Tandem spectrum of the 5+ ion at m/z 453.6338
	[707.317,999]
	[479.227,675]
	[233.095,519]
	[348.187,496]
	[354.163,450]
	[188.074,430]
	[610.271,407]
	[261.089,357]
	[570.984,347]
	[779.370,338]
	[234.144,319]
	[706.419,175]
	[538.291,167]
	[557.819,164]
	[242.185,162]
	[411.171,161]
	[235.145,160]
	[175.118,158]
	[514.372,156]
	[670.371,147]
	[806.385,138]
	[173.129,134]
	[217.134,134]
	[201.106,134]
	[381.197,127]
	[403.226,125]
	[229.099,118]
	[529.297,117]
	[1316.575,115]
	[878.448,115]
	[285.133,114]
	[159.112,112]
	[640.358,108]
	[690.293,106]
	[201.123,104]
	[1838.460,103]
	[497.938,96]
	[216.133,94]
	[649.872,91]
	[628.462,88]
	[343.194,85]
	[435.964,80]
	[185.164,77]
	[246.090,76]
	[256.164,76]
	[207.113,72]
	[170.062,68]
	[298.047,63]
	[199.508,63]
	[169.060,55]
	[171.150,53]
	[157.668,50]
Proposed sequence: MEPFHFKNSVIKVPMMNSK 0.90
Molecular formula: C102H162N26O26S3
Precursor mass error: +0.5 ppm
Protein's organism: Homo sapiens
Observed mass: 2263.133 Da
Order taken from the database: M1-E2, P3-K12, S18-K19
Peaks accounted for: 707.317 y6, 479.227 y4, 233.095 a2, 348.187 y3, 354.163 y6 2+, 610.271 y5, 261.089 b2, 234.144 y2, 242.185 IK internal, 806.385 y7, 201.106 PM-CO internal, 229.099 PM internal, 285.133 FH internal, 690.293 y6-NH3, 216.133 y2-H2O, 246.090 MN internal

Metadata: Sampled organism(s): Homo sapiens. Sample details: material: urine; method: MStern blot, Q Exactive, 75 min gradient, DDA. Digestion: trypsin. Precursors were fragmented using HCD.